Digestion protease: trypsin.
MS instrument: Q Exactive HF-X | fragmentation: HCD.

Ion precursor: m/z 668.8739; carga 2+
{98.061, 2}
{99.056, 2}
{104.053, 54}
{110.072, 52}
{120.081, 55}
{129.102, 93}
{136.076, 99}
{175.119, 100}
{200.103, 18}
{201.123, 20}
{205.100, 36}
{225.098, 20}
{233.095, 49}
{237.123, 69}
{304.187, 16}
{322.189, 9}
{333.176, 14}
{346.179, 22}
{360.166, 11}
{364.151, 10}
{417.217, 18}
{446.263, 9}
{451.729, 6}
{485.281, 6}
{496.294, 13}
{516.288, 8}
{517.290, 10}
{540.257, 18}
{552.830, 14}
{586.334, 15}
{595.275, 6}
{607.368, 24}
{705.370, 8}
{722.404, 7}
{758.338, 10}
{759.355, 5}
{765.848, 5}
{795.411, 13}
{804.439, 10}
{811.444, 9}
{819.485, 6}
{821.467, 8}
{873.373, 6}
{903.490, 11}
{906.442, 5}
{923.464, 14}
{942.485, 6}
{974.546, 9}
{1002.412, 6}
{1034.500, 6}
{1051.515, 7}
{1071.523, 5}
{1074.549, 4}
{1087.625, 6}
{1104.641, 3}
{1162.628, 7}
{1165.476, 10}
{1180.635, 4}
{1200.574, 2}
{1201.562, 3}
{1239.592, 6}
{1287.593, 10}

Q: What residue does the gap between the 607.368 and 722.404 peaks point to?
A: A gap of 115.036 fits aspartate (D), residue mass 115.027.

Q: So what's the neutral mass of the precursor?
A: The calculation (m/z − 1.00728) × 2 returns 1335.733 Da.

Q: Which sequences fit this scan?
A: TMLAVVDYLRR [almost certain, 99%]

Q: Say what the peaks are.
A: 175.12 [y1], 607.37 [y4], 722.40 [y5], 821.47 [y6], 496.29 [y8(2+)], 1104.64 [y9], 552.83 [y9(2+)], 233.10 [b2], 346.18 [b3], 417.22 [b4], 516.29 [b5], 1162.63 [b10], 705.37 [y5-NH3], 804.44 [y6-NH3], 974.55 [y8-NH3], 1087.63 [y9-NH3], 205.10 [a2], 104.05 [imm M], 136.08 [imm Y]
Likely co-fragmented peptide: MDANSTVSEEMSEVIHAR, charge 3, m/z 669.30; its peaks: 811.44 [y7], 942.49 [y8], 1071.52 [y9], 1200.57 [y10], 1287.59 [y11]